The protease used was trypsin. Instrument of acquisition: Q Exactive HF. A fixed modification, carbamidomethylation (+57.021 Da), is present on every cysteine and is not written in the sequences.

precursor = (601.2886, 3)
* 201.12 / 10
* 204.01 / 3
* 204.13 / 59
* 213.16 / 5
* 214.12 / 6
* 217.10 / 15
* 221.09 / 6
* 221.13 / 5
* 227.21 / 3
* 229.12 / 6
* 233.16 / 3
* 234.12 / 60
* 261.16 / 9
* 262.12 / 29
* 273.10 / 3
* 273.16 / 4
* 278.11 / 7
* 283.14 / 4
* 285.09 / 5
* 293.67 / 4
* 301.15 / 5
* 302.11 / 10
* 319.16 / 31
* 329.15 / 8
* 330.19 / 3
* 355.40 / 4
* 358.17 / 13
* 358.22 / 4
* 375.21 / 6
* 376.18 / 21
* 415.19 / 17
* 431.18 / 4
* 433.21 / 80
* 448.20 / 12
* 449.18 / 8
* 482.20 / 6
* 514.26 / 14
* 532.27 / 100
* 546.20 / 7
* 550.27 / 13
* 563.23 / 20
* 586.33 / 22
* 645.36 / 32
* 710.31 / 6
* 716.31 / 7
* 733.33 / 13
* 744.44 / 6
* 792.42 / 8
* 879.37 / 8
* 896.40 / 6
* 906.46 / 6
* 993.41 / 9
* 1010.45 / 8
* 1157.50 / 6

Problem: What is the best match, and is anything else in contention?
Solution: NFWDIGYNFIVGGN(deam)GK
Confidence: firm

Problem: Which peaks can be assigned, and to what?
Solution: 201.12 (internal DI-28) | 204.13 (y2) | 213.16 (internal IV) | 214.12 (internal VGG) | 221.09 (internal GY) | 229.12 (internal DI) | 234.12 (a2) | 261.16 (internal FI) | 262.12 (b2) | 278.11 (internal YN) | 301.15 (y3-18) | 302.11 (internal WD) | 319.16 (y3) | 358.17 (y4-18) | 375.21 (internal NFI) | 376.18 (y4) | 431.18 (b3-17) | 433.21 (y5) | 448.20 (b3) | 449.18 (internal FWD) | 532.27 (y6) | 546.20 (b4-17) | 563.23 (b4) | 645.36 (y7) | 716.31 (b6-17) | 733.33 (b6) | 792.42 (y8) | 879.37 (b7-17) | 896.40 (b7) | 906.46 (y9) | 993.41 (b8-17) | 1010.45 (b8) | 1157.50 (b9)

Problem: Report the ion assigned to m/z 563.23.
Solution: For m/z 563.23, the assignment is b4: the first 4 residues (NFWD), charge 1+.

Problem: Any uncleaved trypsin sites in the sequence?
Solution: No missed cleavages.

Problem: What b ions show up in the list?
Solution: b2, b3, b4, b6, b7, b8 and b9.